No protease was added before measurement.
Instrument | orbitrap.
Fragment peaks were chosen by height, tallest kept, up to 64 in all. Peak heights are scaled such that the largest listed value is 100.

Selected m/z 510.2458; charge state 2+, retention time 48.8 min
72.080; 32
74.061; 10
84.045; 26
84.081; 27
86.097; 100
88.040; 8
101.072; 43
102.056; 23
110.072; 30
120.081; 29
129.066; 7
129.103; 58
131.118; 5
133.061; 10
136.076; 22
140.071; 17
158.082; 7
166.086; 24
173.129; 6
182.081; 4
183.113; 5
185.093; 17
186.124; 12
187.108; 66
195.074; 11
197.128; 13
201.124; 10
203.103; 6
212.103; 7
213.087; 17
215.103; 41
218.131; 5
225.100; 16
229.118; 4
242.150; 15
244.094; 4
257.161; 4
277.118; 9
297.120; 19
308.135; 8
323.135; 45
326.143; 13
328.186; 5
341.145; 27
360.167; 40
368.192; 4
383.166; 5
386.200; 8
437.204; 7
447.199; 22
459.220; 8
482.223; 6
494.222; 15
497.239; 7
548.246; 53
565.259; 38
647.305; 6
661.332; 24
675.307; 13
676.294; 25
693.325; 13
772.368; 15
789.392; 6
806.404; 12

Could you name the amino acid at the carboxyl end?
The residue is phenylalanine (F).

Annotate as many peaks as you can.
166.086 is y1, 360.167 is y3, 447.199 is y4, 548.246 is y5, 661.332 is y6, 789.392 is y7, 772.368 is y7-NH3, 213.087 is b2-H2O, 341.145 is b3-H2O, 102.056 is a1, 203.103 is a2, 308.135 is internal-TSH-H2O, 326.143 is internal-TSH, 383.166 is internal-TSHG, 74.061 is Imm-T, 84.045 is Imm-E-H2O, 86.097 is Imm-L/I, 101.072 is Imm-Q, 110.072 is Imm-H, 120.081 is Imm-F

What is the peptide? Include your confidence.
ETQITSHGF (confident, 99%)

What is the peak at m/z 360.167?
m/z 360.167 = y3; the last 3 residues (HGF), charge 1+.

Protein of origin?
Arfaptin-1 (ARFIP1, P53367), residues 45 to 53.

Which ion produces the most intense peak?
m/z 86.097: Imm-L/I, the immonium ion of leucine or isoleucine.

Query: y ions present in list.
y1, y3, y4, y5, y6 and y7.